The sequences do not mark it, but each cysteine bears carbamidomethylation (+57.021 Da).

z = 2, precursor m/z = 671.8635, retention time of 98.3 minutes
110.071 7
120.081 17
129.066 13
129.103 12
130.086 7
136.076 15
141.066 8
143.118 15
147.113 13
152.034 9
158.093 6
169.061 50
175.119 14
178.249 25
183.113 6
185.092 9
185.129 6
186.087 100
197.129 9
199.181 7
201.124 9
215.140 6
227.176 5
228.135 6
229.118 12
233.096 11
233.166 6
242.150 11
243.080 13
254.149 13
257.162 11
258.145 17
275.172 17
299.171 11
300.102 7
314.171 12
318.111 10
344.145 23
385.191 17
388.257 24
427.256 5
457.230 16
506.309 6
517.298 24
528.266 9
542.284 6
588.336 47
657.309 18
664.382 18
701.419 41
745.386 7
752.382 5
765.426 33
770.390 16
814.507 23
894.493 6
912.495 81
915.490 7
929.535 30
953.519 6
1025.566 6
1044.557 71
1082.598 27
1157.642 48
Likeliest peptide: GQIDDLLAEIQK
Estimated confidence: 99%
Formula: C58H99N15O21
Error: -1.2 ppm
Intensity explained: 57%
Bond coverage: 10 of 11
Measured neutral mass: 1341.712 Da
Fragment matches: 186.087 [b2], 1044.557 [y9], 169.061 [b2-NH3], 1157.642 [y10], 588.336 [y5], 701.419 [y6], 929.535 [y8], 517.298 [y4], 388.257 [y3], 814.507 [y7], 344.145 [internal IDD], 275.172 [y2], 258.145 [y2-NH3], 457.230 [internal IDDL], 147.113 [y1], 314.171 [internal LAE], 129.103 [y1-H2O], 229.118 [internal ID], 257.162 [y2-H2O], 299.171 [b3], 242.150 [internal QI], 201.124 [internal ID-CO], 199.181 [internal LL-CO], 130.086 [y1-NH3], 185.129 [internal LA], 158.093 [a2], 227.176 [internal LL], 427.256 [internal LLAE]
Further peaks fit a co-eluting peptide: EMGIFTSAFLAR (2+, m/z 671.84): 175.119 [y1], 318.111 [b3], 506.309 [y4], 664.382 [y6], 765.426 [y7], 912.495 [y8], 1082.598 [y10]

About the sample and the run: In terms of species, the sample is from Moorella thermoacetica ATCC 39073. Sample details: strain: ATCC 39073. Proteins were subjected to digestion with trypsin. The instrument was Orbitrap Fusion Lumos, and the fragmentation method was HCD.